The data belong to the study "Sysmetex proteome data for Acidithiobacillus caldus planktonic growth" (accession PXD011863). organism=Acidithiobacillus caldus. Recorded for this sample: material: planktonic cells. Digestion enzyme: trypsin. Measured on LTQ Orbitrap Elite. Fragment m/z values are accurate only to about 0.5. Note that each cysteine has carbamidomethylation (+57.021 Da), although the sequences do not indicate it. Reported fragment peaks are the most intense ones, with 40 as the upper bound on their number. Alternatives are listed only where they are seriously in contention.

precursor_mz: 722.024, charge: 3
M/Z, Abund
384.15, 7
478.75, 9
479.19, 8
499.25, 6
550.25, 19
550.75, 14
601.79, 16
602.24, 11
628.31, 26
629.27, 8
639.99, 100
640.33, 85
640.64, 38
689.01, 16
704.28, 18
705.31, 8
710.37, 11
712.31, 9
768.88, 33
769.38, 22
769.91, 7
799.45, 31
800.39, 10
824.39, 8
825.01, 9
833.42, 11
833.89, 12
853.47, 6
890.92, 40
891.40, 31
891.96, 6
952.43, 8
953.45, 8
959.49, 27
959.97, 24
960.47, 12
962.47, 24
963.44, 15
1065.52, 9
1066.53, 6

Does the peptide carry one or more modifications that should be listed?
The answer is no.

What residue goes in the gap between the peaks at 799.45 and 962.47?
Gap: 163.02 | Match: tyrosine (Y) | Residue mass: 163.06

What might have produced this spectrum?
  VFHDEPQVLHYGNPGEGLR [99%]

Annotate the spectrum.
799.45 (y8+), 962.47 (y9+), 550.75 (y10++), 833.89 (y15++), 890.92 (y16++), 959.49 (y17++), 639.99 (y17+++), 384.15 (b3+), 499.25 (b4+), 853.47 (b7+), 952.43 (b8+), 1065.52 (b9+), 601.79 (b10++), 628.31 (y6+ or b5+), 768.88 (y14++ or b13++), 800.39 (y8+ isotope), 963.44 (y9+ isotope), 1066.53 (b9+ isotope)

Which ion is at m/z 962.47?
The annotation at m/z 962.47 is y9+, which stands for the last 9 residues (YGNPGEGLR), charge 1+.

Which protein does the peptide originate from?
Methionine aminopeptidase (map, A0A1E7YTF0), residues 189 to 207.

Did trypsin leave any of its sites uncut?
No site was missed.